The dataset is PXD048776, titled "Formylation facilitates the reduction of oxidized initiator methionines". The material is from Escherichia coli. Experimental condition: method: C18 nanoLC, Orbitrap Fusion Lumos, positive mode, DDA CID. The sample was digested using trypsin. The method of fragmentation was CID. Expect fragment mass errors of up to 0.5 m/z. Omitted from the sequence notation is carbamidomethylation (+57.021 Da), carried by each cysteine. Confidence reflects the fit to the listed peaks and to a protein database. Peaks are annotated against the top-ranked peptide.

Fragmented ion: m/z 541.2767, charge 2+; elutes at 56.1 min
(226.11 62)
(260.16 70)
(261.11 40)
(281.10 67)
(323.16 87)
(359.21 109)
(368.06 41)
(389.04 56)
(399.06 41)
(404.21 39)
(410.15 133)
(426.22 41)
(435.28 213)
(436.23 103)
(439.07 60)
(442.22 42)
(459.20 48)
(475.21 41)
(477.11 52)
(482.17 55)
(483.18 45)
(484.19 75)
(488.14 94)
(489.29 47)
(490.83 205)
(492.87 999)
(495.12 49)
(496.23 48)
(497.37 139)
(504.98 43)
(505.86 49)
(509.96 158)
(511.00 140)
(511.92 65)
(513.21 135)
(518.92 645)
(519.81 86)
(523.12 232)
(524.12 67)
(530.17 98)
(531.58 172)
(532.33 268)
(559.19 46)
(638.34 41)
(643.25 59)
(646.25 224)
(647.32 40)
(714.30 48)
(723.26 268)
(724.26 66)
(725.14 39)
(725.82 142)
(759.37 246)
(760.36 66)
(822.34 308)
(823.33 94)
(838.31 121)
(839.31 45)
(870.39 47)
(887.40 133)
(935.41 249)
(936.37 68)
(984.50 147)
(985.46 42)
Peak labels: 368.06: b3 | 439.07: b4 | 442.22: y5-NH3 | 459.20: y5 | 513.21: y6-NH3 | 530.17: y6 | 532.33: prec-H2O^2 | 643.25: y7 | 714.30: y8
Peptide call: M(diox)GFAIAAAAAR
Confidence in the match: low, 40%
Observed mass: 1080.539 Da